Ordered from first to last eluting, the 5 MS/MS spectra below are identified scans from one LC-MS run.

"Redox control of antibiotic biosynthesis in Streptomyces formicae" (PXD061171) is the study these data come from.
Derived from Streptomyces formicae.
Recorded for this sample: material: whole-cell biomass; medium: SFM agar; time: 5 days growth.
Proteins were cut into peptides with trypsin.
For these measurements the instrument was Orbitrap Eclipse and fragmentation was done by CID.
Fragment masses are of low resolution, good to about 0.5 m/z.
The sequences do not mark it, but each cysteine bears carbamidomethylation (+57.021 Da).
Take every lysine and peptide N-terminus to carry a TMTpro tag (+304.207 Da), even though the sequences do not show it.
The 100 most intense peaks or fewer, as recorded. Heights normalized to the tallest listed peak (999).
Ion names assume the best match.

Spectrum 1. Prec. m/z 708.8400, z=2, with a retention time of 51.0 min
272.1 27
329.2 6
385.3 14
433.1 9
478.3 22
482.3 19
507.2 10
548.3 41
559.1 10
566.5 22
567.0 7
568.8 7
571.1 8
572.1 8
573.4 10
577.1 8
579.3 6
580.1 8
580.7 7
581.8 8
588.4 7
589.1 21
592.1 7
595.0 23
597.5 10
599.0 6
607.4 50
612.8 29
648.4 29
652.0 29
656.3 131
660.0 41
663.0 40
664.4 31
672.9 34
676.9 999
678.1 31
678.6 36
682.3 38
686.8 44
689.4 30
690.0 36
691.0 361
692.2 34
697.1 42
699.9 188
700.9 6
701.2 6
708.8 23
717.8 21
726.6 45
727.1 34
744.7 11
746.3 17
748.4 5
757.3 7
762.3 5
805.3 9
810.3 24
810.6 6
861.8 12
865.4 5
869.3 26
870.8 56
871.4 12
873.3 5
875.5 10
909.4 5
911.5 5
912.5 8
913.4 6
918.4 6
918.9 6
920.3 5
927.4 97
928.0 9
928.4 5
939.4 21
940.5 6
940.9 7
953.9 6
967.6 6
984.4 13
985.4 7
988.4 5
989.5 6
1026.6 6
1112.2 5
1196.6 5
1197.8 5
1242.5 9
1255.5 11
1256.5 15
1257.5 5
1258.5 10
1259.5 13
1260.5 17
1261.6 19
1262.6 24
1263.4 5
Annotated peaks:
478.3  y4
607.4  y5 +E
869.3  y7 +M(ox)D
548.3  b2 +QD
810.3  b4 +M(ox)D
939.4  b5 +E
699.9  p-18^2+
940.5  b5 13C
Ranked matches:
1) QDM(ox)DEFGVR: 0.98
Bond coverage: 3 of 8
Protein: 3-ketoacyl-CoA thiolase, Acetyl-CoA acetyltransferase (KY5_3277, A0A291Q9Z2)
Protein positions: 188-196
Species: Streptomyces formicae

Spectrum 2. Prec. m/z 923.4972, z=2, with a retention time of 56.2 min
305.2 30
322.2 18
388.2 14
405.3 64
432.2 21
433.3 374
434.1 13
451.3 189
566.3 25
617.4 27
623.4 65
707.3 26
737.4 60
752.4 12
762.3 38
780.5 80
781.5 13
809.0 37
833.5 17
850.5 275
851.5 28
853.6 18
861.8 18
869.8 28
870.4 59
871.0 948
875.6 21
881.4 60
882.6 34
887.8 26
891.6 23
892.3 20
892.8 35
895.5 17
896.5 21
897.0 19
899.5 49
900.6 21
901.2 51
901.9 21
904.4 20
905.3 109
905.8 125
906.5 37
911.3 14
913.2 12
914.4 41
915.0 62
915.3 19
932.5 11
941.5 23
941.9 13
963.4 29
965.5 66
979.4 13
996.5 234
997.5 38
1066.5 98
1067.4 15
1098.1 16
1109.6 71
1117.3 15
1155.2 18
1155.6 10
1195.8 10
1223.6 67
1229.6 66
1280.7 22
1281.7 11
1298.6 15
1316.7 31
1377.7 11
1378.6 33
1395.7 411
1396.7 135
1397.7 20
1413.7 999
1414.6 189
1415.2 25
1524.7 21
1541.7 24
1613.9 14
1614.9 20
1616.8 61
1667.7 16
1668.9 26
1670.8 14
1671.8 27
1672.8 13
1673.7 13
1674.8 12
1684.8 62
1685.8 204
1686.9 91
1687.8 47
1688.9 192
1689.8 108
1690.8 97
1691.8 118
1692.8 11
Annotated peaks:
451.3  y1 +K
566.3  y2 +D
623.4  y3 +G
737.4  y4 +N
850.5  y5 +L
965.5  y6 +D
1066.5  y7 +T
1229.6  y8 +Y
1316.7  y9 +S
1413.7  y10 +P
707.3  y10^2+
433.3  b1 +Q
617.4  b3 +PS
780.5  b4 +Y
881.4  b5 +T
996.5  b6 +D
1109.6  b7 +L
1223.6  b8 +N
1280.7  b9 +G
1395.7  b10 +D
762.3  b4-18
1378.6  b10-17
405.3  a1
434.1  b1 13C
781.5  b4 13C
851.5  y5 13C
882.6  b5 13C
997.5  b6 13C
1067.4  y7 13C
1281.7  b9 13C
1414.6  y10 13C
Ranked matches:
1) QPSYTDLNGDK: 0.99
Bond coverage: 10 of 10
Protein: serine-type D-Ala-D-Ala carboxypeptidase (KY5_3489c, A0A291QAI1)
Protein positions: 804-814
Species: Streptomyces formicae

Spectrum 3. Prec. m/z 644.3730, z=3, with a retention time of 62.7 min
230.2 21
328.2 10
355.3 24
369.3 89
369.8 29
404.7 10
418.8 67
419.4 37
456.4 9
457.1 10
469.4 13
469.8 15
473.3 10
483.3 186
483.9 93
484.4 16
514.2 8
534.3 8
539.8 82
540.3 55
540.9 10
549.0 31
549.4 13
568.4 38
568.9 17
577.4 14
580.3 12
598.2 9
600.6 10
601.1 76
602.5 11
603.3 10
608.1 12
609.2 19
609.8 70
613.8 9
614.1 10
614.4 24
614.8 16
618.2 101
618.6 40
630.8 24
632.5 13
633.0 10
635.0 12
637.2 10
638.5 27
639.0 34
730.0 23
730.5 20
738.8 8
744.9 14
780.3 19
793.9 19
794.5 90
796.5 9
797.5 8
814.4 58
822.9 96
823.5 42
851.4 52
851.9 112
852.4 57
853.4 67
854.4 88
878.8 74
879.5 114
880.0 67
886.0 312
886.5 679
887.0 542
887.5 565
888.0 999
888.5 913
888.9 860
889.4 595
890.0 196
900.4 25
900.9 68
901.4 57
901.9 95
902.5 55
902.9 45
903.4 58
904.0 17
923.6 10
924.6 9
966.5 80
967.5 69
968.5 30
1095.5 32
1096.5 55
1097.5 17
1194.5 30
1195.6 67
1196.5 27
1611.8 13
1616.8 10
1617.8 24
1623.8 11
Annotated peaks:
853.4  y7
966.5  y8 +I
483.9  y8^2+
1095.5  y9 +E
1194.5  y10 +V
369.3  b1^2+ +K
483.3  b3^2+ +VE
568.4  b5^2+ +IG
730.0  b7^2+ +CY
822.9  b9^2+ +QG
879.5  b10^2+ +L
638.5  p-18^3+
Ranked matches:
1) KVEIGCYQGLR: 0.90
Bond coverage: 8 of 10
Protein: Small ribosomal subunit protein uS13 (rpsM, A0A291QE42)
Protein positions: 81-91
Species: Streptomyces formicae

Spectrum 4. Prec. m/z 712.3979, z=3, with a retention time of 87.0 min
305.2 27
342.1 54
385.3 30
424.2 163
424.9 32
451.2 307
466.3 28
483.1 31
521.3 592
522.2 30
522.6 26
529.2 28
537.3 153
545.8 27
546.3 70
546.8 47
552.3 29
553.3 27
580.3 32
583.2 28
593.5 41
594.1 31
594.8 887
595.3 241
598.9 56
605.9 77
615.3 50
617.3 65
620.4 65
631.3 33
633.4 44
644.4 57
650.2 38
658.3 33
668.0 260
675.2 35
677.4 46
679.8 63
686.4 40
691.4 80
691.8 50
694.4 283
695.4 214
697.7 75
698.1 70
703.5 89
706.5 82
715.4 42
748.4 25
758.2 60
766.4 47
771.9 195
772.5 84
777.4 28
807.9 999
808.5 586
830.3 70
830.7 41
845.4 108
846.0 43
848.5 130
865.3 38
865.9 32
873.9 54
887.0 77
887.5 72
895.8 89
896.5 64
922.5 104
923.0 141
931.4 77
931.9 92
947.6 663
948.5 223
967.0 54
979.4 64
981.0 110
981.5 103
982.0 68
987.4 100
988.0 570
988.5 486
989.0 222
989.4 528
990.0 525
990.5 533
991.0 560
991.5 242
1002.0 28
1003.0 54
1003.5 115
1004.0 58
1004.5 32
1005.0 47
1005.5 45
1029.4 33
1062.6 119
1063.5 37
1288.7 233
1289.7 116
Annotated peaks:
593.5  y5
777.4  y7 +AL
848.5  y8 +A
947.6  y9 +V
1062.6  y10 +D
1288.7  y12 +PE
807.9  y15^2+ +VAR
521.3  b2 +TD
620.4  b3 +V
691.4  b4 +A
424.2  b5^2+ +R
537.3  b7^2+ +PE
594.8  b8^2+ +D
715.4  b11^2+ +VAA
771.9  b12^2+ +L
845.4  b13^2+ +F
895.8  b14^2+ +T
931.9  b15^2+ +A
981.0  b16^2+ +V
922.5  b15-18^2+
522.2  b2 13C
948.5  y9 13C
1063.5  y10 13C
1289.7  y12 13C
Ranked matches:
1) TDVARPEDVAALFTAVR: 0.99
Bond coverage: 14 of 16
Protein: Putative oxidoreductase (KY5_2289, A0A291Q748)
Protein positions: 65-81
Species: Streptomyces formicae

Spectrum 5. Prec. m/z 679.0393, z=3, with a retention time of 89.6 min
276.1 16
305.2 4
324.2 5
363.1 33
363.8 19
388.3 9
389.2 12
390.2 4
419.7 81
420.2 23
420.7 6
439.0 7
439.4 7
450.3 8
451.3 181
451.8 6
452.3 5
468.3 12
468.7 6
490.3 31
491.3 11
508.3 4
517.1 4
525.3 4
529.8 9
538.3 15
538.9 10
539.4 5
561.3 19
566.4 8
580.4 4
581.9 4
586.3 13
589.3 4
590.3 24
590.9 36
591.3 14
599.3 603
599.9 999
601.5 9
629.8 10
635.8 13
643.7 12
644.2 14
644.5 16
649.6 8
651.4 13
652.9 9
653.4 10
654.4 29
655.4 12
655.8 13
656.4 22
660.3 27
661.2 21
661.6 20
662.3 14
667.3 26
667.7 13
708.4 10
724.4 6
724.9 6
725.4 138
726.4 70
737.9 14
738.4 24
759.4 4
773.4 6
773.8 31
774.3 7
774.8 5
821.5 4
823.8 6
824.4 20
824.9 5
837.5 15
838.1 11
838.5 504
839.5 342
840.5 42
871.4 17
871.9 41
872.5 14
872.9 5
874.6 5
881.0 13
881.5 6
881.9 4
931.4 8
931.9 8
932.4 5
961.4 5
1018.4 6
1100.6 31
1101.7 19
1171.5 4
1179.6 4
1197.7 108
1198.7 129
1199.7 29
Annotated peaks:
490.3  y4
660.3  y6 +VA
1100.6  y10
1197.7  y11 +P
599.3  y11^2+
656.4  y12^2+ +L
654.4  b3 +GYE
725.4  b4 +A
838.5  b5 +L
419.7  b5^2+
590.3  y11-18^2+
491.3  y4 13C
655.4  b3 13C
726.4  b4 13C
839.5  b5 13C
1101.7  y10 13C
Ranked matches:
1) GYEALPPEDVVATLTR: 0.99
Bond coverage: 6 of 15
Protein: Anhydro-N-acetylmuramic acid kinase (anmK, A0A291QKE1)
Protein positions: 255-270
Species: Streptomyces formicae